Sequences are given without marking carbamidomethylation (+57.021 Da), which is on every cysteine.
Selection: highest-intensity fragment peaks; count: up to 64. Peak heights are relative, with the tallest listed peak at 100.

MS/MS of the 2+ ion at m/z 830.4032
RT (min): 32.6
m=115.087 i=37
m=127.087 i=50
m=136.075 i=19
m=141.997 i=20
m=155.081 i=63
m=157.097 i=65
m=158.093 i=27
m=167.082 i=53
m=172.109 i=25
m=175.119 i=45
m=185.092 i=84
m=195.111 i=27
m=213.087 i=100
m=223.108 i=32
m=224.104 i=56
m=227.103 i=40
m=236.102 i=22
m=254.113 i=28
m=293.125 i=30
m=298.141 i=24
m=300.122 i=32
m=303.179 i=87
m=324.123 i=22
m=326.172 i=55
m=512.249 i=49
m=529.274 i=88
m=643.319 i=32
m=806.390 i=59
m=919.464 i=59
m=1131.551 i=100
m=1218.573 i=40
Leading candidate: IGPSSSPDIYNPEAGR (confidence 0.90)
Mods: none
Calculated mass: 1658.7900 Da
Precursor error: +1.1 ppm
Bonds covered: 7 of 15
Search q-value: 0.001
Order not shown by the fragments: I1-S5, S6-D8, P12-E13, A14-G15
What each peak is: 213.09 = internal PD, 1131.55 = b11, 529.27 = y5, 303.18 = y3, 185.09 = internal PS, 157.10 = internal PS-CO, 155.08 = internal GP, 806.39 = y7, 919.46 = y8, 326.17 = internal PDI, 167.08 = internal PS-H2O, 127.09 = internal GP-CO, 512.25 = y5-NH3, 175.12 = y1, 1218.57 = y11, 227.10 = internal PE, 300.12 = internal SPD, 643.32 = y6, 158.09 = y1-NH3, 298.14 = internal PEA, 136.08 = imm. Y

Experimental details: Proteins were proteolysed with trypsin. Acquired with HCD fragmentation.